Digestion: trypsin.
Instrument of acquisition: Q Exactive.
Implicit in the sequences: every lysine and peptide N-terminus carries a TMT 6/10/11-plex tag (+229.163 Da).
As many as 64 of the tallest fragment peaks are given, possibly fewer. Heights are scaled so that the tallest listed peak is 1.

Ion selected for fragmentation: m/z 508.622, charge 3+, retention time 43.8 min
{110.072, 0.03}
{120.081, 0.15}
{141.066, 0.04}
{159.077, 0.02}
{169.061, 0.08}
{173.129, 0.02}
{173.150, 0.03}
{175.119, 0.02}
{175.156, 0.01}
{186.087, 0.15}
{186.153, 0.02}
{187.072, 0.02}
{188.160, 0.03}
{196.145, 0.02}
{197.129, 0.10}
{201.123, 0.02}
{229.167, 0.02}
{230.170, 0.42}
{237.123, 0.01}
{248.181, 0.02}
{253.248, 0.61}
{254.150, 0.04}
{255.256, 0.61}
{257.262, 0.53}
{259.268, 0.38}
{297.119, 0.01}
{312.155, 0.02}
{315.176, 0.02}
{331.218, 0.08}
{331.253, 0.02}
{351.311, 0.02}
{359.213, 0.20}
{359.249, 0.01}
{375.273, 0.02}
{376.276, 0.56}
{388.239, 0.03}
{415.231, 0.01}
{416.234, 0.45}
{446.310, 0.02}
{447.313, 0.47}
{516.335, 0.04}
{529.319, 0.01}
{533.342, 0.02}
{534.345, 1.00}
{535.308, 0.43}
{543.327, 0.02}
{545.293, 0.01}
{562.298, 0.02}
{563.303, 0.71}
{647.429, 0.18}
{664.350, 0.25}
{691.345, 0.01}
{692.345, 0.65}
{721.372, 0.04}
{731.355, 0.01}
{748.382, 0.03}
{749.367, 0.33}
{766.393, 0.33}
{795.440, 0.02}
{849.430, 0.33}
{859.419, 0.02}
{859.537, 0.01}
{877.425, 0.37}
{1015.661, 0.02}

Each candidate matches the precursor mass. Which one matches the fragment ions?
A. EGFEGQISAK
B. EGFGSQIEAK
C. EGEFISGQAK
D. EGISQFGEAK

(A)
How many b and y ions match? 10 for A, 5 for B, 5 for C and 5 for D.

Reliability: confident
Fragment annotation: 376.276 is y(1), 447.313 is y(2), 534.345 is y(3), 647.429 is y(4), 359.213 is b(1), 416.234 is b(2), 563.303 is b(3), 692.345 is b(4), 749.367 is b(5), 877.425 is b(6), 359.249 is y(1)-NH3, 516.335 is y(3)-H2O, 545.293 is b(3)-H2O, 731.355 is b(5)-H2O, 859.419 is b(6)-H2O, 331.218 is a(1), 388.239 is a(2), 535.308 is a(3), 664.350 is a(4), 721.372 is a(5), 849.430 is a(6), 141.066 is internal SA-H2O, 159.077 is internal SA, 169.061 is internal EG-H2O, 173.129 is internal IS-CO, 186.087 is internal GQ, 187.072 is internal EG, 201.123 is internal IS, 120.081 is imm F, 230.170 is tag ion